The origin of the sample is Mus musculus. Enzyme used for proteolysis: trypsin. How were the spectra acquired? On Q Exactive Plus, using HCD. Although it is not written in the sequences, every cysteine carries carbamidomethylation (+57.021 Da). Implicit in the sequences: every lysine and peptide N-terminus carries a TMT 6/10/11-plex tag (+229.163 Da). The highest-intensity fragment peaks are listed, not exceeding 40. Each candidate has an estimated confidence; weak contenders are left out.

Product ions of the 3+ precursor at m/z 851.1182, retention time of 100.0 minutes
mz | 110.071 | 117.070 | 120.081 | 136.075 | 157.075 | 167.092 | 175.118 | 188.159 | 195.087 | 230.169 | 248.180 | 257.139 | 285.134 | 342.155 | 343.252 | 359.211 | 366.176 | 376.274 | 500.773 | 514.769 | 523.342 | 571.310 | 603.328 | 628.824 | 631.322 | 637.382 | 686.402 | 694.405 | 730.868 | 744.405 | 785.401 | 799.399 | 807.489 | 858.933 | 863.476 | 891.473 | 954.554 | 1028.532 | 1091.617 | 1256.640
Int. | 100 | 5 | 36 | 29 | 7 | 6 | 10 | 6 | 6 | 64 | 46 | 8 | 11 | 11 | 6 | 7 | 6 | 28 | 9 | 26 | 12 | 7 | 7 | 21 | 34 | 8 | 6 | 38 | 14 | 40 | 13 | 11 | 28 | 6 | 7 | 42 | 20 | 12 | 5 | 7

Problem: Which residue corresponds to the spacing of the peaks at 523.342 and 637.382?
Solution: They sit 114.040 apart, and that matches asparagine (N) (residue mass 114.043).

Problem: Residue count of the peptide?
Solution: Peptide length = 18 residues.

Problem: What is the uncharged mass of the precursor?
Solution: Multiplying (m/z − 1.00728) by 3 gives a neutral mass of 2550.333 Da.

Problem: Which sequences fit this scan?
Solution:
1. ESGQLFHIDFGHFLGNFK | 99%

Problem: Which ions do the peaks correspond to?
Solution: 376.27 [y1], 523.34 [y2], 637.38 [y3], 694.41 [y4], 807.49 [y5], 954.55 [y6], 1091.62 [y7], 359.21 [b1], 631.32 [b4], 744.41 [b5], 891.47 [b6], 1028.53 [b7], 514.77 [b7²⁺], 571.31 [b8²⁺], 1256.64 [b9], 628.82 [b9²⁺], 730.87 [b11²⁺], 799.40 [b12²⁺], 603.33 [a4], 863.48 [a6], 167.09 [internal GH-CO], 195.09 [internal GH], 257.14 [internal FH-CO], 285.13 [internal FH], 342.16 [internal FGH], 366.18 [internal HID], 110.07 [imm H], 120.08 [imm F], 230.17 [tag ion]

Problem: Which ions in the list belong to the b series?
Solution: b1, b4, b5, b6, b7, b8, b9, b11 and b12.